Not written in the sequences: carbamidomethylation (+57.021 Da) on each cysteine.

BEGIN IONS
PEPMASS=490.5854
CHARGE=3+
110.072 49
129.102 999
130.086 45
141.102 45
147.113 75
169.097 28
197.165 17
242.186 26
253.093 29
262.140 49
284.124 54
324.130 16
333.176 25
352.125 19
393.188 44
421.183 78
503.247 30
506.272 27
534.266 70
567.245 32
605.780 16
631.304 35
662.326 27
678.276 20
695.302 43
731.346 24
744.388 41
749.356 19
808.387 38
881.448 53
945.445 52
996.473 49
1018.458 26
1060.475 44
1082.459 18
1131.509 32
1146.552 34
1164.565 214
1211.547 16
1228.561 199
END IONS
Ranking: {"IKPADHIQSM(+15.99)ADK": 0.99}
PTMs: oxidation on M10
Elemental formula: C62H104N18O21S
Calculated mass: 1468.7344 Da
Cleavages seen: 10 of 12
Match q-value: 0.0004
Neutral mass: 1468.734 Da
Order not fixed by the main ion series: I1-K2, S9-M10
Peak annotations: 110.07 = imm H; 129.10 = y1-H2O; 130.09 = y1-NH3; 147.11 = y1; 242.19 = b2; 262.14 = y2; 284.12 = y5++; 324.13 = ADH internal; 333.18 = y3; 421.18 = PADH internal; 503.25 = y5-CH4SO; 534.27 = PADHI internal; 567.25 = y5; 605.78 = y11-H2O++; 631.30 = y6-CH4SO; 662.33 = b12++; 678.28 = y6-NH3; 695.30 = y6; 744.39 = y7-CH4SO; 808.39 = y7; 881.45 = y8-CH4SO; 945.45 = y8; 996.47 = y9-CH4SO; 1060.48 = y9; 1131.51 = y10; 1164.57 = y11-CH4SO; 1228.56 = y11

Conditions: Species listed for the study: Spodoptera frugiperda and Trichoplusia ni. Sample details: strain: Sf21; material: cells; extract: tryptic peptides, high pH reversed-phase prefractionated; method: MaxQuant Andromeda peak list, HCD FTMS. Digested with trypsin. The peak lists were processed by MaxQuant, which moves fragments of known charge to their 1+ m/z.